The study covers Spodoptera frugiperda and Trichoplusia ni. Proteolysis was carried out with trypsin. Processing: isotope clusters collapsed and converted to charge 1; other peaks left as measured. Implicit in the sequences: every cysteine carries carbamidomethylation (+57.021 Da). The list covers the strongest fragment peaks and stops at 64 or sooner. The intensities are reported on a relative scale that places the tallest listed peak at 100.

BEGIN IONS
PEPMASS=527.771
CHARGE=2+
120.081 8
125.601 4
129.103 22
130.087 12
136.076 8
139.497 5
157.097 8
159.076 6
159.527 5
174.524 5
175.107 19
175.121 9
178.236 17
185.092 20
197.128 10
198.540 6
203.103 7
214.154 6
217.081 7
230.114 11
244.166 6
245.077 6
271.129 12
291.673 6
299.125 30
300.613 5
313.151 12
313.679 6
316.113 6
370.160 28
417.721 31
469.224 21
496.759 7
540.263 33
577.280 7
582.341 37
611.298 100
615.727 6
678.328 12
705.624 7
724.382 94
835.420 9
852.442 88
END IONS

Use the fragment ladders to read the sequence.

The precursor's neutral mass is 1053.527 Da, given m/z 527.771 and charge 2+.

y ladder, starting at 19.018 for water plus a proton, read from the C-terminus:
y1 175.121: +156.103 = R
y3 469.224: +294.103 = a gap (could be F + M(+15.99), or M + Y, in either order)
y4 540.263: +71.039 = A
y5 611.298: +71.035 = A
y6 724.382: +113.084 = L/I
y7 852.442: +128.060 = Q
Going from the last y ion to the whole peptide (MH+): 202.09 = a gap (could be A + M, or T + T, in either order)

Partial sequence: {202.09}QLAA{294.103}R. Mass does not tell L from I, so L stands for either.

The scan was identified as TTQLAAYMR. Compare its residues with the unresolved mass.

The gap of 202.09 is TT, calculated 202.095.
The gap of 294.103 is YM, calculated 294.104.
Its calculated mass is 1053.528 Da, and the precursor gives 1053.527.

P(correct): 0.99
Assignments: Y immonium 136.076; a2 175.107; y1 175.121; b2-H2O 185.092; b2 203.103; int(TQ) 230.114; b3-H2O 313.151; y3 469.224; y4 540.263; y5 611.298; y6 724.382; y7-NH3 835.420; y7 852.442